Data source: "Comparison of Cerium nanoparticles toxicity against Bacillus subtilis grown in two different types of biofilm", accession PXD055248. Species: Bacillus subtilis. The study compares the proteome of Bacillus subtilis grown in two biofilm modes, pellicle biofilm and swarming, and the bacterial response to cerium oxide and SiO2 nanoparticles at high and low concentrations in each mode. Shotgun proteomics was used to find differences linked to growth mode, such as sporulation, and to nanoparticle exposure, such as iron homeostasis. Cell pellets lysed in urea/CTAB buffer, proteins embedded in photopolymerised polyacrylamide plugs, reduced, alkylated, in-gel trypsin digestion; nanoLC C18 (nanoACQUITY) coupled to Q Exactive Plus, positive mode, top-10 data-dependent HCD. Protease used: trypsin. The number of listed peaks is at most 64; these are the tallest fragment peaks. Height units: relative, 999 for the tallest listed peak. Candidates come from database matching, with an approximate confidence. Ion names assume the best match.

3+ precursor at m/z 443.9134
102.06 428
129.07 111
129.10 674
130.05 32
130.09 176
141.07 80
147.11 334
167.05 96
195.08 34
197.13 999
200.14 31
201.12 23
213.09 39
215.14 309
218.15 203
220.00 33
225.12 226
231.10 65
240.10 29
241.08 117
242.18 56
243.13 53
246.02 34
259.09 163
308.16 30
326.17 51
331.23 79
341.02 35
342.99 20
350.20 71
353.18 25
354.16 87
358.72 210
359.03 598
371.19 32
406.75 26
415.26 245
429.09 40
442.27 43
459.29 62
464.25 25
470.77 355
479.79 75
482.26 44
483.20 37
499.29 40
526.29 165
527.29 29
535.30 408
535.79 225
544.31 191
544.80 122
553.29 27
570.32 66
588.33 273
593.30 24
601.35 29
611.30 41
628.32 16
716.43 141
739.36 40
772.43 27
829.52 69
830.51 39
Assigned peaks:
mz,ion
147.11,y1
218.15,y2
331.23,y3
459.29,y4
588.33,y5
716.43,y6
358.72,y6++
829.52,y7
415.26,y7++
479.79,y8++
544.31,y9++
243.13,b2
129.10,y1-H2O
130.09,y1-NH3
200.14,y2-H2O
201.12,y2-NH3
442.27,y4-NH3
350.20,y6-NH3++
406.75,y7-NH3++
470.77,y8-H2O++
535.30,y9-H2O++
535.79,y9-NH3++
225.12,b2-H2O
354.16,b3-H2O
483.20,b4-H2O
102.06,a1
215.14,a2
231.10,internal-EE-CO
259.09,internal-EE
371.19,internal-Q[Deamidated]QL
499.29,internal-LKQ[Deamidated]Q
Rank 1: ELEELKQ[Deamidated]QLAK - fairly high, 95%
Modified residues: deamidation on Q7; Molecular formula: C58H100N14O21; Bonds covered: 9 of 10; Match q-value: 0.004; Organism: Bacillus subtilis; Precursor neutral mass: 1328.718 Da; Order not fixed by the main ion series: E1-L2